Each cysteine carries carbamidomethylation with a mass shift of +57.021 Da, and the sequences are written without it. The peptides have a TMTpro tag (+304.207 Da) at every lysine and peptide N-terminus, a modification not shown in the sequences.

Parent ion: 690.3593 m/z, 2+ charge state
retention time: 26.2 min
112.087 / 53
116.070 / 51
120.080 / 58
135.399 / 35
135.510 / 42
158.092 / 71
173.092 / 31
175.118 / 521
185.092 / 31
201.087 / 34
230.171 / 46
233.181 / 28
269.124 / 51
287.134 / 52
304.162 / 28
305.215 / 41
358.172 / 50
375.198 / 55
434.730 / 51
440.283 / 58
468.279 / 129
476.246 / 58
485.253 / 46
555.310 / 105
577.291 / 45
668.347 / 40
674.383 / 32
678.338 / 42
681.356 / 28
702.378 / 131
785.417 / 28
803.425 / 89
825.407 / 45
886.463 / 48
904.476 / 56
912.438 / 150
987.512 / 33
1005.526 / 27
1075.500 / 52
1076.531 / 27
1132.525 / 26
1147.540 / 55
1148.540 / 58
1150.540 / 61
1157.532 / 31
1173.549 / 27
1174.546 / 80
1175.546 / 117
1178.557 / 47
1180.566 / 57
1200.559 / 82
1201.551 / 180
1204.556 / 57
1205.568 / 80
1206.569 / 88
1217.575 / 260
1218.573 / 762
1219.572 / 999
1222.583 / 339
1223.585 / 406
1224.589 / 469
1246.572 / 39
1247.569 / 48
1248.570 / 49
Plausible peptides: {"YSFTTTAER": "almost certain, 99%"}
Modifications: only the fixed ones
Molecular formula: C55[13C]7H95N13[15N]2O20
Matched intensity: 29%
Bonds covered: 8 of 8
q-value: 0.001
Stretches of unproven order: none
Fragment matches:
112.087 immonium R-NH3
120.080 immonium F
158.092 y1-NH3
175.118 y1
287.134 y2-NH3
304.162 y2
305.215 whole tag
358.172 y3-NH3
375.198 y3
440.283 a1
468.279 b1
476.246 y4
555.310 b2
577.291 y5
674.383 a3
678.338 y6
681.356 precursor-H2O++
702.378 b3
785.417 b4-H2O
803.425 b4
825.407 y7
886.463 b5-H2O
904.476 b5
912.438 y8
987.512 b6-H2O
1005.526 b6

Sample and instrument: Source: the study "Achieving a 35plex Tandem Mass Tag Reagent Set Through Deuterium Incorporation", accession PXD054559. Sample: Homo sapiens. Conditions of this sample: material: cells. Peptides were generated by digestion with trypsin. Fragmentation: HCD.